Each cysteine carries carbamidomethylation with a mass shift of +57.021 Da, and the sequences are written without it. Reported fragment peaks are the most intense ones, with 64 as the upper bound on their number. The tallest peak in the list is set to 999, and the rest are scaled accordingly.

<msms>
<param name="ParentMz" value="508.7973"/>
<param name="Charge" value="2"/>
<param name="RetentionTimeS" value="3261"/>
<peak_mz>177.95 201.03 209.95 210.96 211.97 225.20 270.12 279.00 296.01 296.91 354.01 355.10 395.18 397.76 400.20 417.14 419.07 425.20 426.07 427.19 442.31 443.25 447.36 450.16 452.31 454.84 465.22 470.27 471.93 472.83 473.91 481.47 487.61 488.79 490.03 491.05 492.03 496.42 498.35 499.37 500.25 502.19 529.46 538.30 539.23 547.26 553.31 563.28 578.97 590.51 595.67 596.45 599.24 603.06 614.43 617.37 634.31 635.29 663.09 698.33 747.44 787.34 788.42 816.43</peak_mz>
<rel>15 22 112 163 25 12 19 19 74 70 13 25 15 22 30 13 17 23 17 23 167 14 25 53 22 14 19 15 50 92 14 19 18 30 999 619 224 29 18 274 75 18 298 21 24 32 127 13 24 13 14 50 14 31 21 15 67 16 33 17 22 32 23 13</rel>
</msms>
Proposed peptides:
* VGLLSFPQR, 90%
Mods: none
Formula: C47H77N13O12
Precursor mass error: -1.4 ppm
Share of listed intensity explained: 8%
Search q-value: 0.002
Residues the ladder does not order: V1-L3, P7-R9
Annotation: 400.20 [y3] | 547.26 [y4] | 634.31 [y5] | 747.44 [y6] | 452.31 [b5-H2O] | 442.31 [a5] | 635.29 [y5 iso1]

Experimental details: The sample was digested using trypsin. MS/MS fragmentation: CID. Low-resolution MS/MS; allow 0.5 m/z on fragment masses.